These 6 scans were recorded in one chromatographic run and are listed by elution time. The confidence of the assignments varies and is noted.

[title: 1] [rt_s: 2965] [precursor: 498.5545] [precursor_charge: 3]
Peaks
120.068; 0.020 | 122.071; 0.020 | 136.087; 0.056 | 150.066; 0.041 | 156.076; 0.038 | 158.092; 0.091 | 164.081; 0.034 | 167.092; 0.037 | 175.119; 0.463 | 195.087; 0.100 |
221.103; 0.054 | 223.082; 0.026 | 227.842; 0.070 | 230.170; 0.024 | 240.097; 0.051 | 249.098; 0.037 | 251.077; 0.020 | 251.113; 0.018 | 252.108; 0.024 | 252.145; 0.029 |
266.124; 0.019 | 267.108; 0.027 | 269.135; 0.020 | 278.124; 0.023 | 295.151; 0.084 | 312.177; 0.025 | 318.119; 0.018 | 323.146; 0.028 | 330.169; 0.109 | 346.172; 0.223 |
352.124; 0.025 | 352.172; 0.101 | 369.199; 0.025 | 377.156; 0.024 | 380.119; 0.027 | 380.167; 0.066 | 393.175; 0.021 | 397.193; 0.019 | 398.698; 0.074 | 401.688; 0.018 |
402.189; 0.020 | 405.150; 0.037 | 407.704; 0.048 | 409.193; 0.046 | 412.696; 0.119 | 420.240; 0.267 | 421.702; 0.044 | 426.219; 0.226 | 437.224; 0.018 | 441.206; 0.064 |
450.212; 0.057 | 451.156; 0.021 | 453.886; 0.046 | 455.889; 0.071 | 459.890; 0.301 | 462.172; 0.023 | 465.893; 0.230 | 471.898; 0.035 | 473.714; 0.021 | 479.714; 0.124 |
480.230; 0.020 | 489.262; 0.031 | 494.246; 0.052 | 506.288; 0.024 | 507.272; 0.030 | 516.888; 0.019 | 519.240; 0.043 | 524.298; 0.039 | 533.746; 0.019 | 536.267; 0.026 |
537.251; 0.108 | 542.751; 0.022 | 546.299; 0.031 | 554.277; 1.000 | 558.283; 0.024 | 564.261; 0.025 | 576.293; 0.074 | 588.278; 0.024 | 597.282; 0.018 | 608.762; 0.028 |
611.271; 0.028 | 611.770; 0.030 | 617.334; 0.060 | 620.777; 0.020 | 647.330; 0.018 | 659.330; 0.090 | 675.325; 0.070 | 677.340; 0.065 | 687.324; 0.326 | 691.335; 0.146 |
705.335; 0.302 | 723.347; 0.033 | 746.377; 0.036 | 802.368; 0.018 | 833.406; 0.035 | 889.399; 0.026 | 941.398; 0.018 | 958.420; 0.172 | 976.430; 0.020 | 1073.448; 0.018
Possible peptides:
- [TMTpro]-DSS[Phospho]EHGAGGHR	0.95
PTMs: a TMTpro tag on the N-terminus and phosphorylation on S3
Formula: C50[13C]7H90N19[15N]2O24P
Theoretical neutral mass: 1492.6381 Da
Protein's organism: Homo sapiens
Residues the ladder does not order: S3-E4, G6-A7
Fragment annotation:
  554.277 y6
  175.119 y1
  705.335 b4-98
  420.240 b1
  465.893 precursor-98(3+)
  426.219 y4
  346.172 y7(2+)
  691.335 y7
  537.251 y6-17
  352.172 y3-17
  195.087 int. HG
  158.092 y1-17
  295.151 y2-17
  576.293 b3-98
  450.212 b6-98(2+)
  409.193 y4-17
  421.702 b5-98(2+)
  167.092 int. HG-28
  249.098 int. EH-18
  489.262 b2-18
  507.272 b2
  323.146 int. HGAG
  267.108 int. EH
  889.399 y9-98
  369.199 y3
  312.177 y2
  252.108 int. GGH
  542.751 b9-98(2+)
  480.230 y5-17
  976.430 y10-98
  266.124 int. HGA
  802.368 y8-18
  401.688 y8-18(2+)

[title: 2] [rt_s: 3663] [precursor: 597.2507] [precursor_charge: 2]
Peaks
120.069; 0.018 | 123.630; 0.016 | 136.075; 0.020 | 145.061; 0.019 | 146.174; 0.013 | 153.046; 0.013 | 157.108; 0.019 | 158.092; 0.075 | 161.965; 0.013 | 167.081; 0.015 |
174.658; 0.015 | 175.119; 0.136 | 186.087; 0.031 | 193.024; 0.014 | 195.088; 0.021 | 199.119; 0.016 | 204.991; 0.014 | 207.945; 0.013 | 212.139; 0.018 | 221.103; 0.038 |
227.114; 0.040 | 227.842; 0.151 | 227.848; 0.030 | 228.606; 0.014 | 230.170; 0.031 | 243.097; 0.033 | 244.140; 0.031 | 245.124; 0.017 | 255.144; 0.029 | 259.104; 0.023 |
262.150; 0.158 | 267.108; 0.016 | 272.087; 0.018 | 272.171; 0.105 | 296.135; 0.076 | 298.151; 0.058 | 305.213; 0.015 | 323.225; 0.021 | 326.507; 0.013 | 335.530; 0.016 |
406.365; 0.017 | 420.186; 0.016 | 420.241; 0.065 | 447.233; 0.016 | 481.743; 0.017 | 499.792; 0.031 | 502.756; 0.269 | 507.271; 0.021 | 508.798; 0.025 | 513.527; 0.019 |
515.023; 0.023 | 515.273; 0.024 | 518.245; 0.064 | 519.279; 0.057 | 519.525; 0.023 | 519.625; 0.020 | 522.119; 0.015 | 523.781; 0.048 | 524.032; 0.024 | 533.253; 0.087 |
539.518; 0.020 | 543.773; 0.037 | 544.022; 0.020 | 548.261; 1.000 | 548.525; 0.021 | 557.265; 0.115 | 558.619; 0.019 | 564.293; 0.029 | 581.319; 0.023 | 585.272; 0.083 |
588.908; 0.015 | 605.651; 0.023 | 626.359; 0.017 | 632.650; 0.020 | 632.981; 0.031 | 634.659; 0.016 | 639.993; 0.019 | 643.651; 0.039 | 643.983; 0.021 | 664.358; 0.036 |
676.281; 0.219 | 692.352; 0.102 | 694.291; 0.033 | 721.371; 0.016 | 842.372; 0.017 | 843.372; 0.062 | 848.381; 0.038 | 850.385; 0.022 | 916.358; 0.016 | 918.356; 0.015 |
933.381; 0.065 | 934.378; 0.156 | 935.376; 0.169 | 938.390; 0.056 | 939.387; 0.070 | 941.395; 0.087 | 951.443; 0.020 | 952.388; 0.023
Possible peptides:
- [TMTpro]-DSGQC[Carbamidomethyl]S[Phospho]R	0.75
Fragment annotation:
  548.261 precursor-98(2+)
  676.281 y6-98
  175.119 y1
  692.352 b4
  158.092 y1-17
  420.241 b1
  664.358 a4
  244.140 y2-98
  564.293 b3
  507.271 b2
  157.108 y1-18
  305.213 intact tag

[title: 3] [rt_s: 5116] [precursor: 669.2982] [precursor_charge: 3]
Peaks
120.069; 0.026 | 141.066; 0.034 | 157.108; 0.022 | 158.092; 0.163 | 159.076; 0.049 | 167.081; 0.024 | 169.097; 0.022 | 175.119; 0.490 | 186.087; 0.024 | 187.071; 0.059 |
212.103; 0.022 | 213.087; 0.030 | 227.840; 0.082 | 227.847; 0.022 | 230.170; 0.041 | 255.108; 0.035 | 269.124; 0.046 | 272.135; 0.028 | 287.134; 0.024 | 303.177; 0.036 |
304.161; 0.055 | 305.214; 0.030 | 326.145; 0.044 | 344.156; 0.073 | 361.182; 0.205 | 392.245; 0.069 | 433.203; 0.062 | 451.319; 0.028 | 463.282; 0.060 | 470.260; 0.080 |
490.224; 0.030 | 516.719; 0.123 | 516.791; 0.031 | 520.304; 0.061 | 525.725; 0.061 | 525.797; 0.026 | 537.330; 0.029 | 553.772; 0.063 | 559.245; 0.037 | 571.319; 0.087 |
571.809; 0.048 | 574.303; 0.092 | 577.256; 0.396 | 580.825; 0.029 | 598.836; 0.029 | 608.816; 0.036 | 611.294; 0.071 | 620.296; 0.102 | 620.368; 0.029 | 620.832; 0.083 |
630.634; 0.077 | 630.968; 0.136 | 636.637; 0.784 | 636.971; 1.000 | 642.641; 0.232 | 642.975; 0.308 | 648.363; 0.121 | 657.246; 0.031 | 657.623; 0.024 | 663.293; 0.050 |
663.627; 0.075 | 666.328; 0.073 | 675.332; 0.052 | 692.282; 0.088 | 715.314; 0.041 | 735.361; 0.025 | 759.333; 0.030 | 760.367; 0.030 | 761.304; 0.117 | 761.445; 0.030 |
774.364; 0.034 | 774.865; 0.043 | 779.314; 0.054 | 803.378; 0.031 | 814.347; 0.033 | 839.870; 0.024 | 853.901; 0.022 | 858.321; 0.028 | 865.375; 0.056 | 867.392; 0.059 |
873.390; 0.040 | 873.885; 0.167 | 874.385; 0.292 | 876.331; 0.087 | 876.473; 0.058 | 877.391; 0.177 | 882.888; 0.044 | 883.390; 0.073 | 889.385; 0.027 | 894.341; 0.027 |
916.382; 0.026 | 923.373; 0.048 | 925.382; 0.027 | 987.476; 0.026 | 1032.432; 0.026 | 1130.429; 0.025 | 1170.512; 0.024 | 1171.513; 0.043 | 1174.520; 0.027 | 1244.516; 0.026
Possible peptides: none found

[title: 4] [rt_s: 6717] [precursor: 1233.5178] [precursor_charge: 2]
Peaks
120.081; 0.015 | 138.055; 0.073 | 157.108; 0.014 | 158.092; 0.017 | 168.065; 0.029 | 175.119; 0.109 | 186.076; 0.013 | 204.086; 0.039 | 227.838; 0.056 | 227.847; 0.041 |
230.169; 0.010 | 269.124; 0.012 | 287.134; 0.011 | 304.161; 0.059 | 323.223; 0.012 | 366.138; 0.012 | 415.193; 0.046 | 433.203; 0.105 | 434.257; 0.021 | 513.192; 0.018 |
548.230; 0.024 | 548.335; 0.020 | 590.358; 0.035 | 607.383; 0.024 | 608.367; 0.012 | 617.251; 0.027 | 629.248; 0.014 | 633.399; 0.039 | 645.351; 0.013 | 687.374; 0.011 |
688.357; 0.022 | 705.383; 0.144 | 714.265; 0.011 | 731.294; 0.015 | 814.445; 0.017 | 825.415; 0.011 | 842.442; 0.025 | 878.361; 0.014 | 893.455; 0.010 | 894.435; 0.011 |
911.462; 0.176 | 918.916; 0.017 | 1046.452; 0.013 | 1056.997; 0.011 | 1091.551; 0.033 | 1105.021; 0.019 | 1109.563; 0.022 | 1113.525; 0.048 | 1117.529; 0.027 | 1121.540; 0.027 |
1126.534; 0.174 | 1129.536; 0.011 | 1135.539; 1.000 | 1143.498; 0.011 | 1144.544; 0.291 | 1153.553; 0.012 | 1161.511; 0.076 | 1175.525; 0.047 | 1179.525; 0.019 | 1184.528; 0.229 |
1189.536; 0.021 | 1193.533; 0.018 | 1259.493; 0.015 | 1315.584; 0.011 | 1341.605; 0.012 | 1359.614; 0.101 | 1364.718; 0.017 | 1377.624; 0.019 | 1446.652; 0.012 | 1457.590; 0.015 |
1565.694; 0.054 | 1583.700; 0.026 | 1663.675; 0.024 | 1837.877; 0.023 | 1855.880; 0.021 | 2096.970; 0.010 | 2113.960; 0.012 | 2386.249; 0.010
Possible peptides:
- [TMTpro]-ERDHS[Phospho]PTPSVFNS[Phospho]DEER	0.99
PTMs: a TMTpro tag on the N-terminus, phosphorylation on S5 and phosphorylation on S13
Formula: C90[13C]7H151N27[15N]2O42P2
Theoretical neutral mass: 2465.0222 Da
Protein's organism: Homo sapiens
Residues the ladder does not order: P6-T7, P8-S13
Fragment annotation:
  1184.528 precursor-98(2+)
  911.462 b5-98
  705.383 b3
  175.119 y1
  433.203 y3
  1359.614 y12-98
  1161.511 y10-98
  304.161 y2
  415.193 y3-18
  590.358 b2
  617.251 y5-98
  842.442 b4
  548.230 y4
  1663.675 y14-98
  688.357 b3-17
  1109.563 b7-98
  434.257 b1
  1189.536 b7-18
  814.445 a4
  158.092 y1-17
  731.294 y6-98
  120.081 imm. F
  1259.493 y10
  1457.590 y12
  157.108 y1-18
  878.361 y7-98
  287.134 y2-17
  825.415 b4-17
  687.374 b3-18

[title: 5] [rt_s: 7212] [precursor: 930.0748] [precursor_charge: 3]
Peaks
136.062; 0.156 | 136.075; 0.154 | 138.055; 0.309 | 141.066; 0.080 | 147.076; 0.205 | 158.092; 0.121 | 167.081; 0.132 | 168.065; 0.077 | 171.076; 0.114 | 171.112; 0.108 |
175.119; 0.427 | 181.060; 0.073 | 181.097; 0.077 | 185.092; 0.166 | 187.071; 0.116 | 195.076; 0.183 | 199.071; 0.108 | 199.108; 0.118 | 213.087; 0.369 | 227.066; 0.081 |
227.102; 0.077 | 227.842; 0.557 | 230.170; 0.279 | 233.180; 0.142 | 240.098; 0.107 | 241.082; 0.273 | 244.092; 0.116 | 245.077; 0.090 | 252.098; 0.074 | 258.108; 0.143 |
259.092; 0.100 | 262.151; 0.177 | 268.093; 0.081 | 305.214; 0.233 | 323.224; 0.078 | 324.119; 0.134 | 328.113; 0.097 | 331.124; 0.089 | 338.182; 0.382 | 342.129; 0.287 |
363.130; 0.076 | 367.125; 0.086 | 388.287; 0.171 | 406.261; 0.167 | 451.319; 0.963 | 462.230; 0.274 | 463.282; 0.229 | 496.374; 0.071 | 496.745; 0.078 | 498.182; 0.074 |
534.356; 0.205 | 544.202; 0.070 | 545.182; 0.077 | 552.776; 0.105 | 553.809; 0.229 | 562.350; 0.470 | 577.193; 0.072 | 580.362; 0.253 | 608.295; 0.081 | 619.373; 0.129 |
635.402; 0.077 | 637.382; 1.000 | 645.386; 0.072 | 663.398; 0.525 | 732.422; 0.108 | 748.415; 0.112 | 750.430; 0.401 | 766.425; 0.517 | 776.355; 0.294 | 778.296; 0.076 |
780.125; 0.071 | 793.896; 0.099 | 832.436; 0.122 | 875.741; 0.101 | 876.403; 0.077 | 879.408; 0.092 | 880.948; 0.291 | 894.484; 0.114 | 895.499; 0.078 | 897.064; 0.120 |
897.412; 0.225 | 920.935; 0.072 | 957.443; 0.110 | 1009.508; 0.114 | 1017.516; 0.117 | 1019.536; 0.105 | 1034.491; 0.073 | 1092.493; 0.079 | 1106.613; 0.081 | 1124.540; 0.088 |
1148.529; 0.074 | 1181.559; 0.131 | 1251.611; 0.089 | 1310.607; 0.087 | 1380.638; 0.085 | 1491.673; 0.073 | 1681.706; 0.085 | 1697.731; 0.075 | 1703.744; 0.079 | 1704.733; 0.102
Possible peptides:
- [TMTpro]-TGVTSTS[Phospho]DSEEEGDDQEGEK[TMTpro]	0.50
- [TMTpro]-TGVTST[Phospho]SDSEEEGDDQEGEK[TMTpro]	0.30
- [TMTpro]-TGVTSTSDS[Phospho]EEEGDDQEGEK[TMTpro]	0.15
Protein's organism: Homo sapiens
Fragment annotation (first sequence):
  637.382 y3
  451.319 y1
  663.398 b4
  766.425 y4
  562.350 b3
  750.430 b5
  580.362 y2
  305.214 intact tag
  463.282 b2
  897.412 precursor-98(3+)
  534.356 a3
  406.261 b1
  1181.559 y8
  619.373 y3-18
  894.484 y5
  1009.508 y6
  748.415 y4-18
  732.422 b5-18
  1251.611 b10-98
  1124.540 y7
  1310.607 y9
  1380.638 b11-98
  496.745 y6-17(2+)
  635.402 a4
  645.386 b4-18

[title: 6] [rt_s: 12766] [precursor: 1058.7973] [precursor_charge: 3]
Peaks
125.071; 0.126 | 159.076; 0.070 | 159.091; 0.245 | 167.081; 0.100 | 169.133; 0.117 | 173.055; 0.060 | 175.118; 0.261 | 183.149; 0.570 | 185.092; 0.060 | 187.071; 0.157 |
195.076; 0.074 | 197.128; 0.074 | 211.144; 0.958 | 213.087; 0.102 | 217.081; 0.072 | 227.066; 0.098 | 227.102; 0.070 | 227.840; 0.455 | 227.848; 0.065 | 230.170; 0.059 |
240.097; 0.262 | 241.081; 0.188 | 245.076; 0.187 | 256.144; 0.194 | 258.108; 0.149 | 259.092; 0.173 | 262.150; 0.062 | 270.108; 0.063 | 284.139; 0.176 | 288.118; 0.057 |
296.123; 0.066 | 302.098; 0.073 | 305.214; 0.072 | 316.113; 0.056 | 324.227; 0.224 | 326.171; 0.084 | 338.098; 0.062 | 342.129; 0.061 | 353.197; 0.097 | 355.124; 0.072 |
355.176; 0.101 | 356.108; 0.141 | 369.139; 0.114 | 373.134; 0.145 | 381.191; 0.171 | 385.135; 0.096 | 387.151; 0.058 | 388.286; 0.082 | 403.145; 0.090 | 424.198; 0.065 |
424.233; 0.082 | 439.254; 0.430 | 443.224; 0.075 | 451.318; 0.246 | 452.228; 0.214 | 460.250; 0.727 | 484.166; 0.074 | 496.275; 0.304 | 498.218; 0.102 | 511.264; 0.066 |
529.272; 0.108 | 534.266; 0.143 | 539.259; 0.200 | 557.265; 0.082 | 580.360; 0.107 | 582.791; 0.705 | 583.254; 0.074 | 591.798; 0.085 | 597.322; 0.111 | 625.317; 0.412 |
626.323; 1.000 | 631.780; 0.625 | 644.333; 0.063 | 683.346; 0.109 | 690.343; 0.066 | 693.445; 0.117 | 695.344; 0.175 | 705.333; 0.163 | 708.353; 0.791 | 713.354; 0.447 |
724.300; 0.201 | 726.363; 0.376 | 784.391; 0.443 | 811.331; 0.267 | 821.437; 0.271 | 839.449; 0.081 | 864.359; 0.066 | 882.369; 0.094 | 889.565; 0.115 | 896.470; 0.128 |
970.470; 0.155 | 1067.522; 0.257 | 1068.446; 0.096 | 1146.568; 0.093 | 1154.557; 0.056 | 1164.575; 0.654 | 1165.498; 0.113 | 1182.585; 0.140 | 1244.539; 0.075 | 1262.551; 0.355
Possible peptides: no peptide assigned

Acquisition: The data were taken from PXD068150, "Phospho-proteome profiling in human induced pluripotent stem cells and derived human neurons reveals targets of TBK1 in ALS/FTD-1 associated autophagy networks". Sample species: Homo sapiens. The study identifies TBK1 phosphorylation targets linked to ALS/FTD by comparing isogenic induced pluripotent stem cell lines with different TBK1 genotypes, both as proliferating stem cells and as induced excitatory neurons. Samples were multiplexed with TMTpro 18-plex labels and analysed by phosphoproteomics normalised to protein abundance. Conditions of this sample: method: TMTpro 18-plex, Orbitrap HCD MS2. Digested with trypsin. The method of fragmentation was HCD.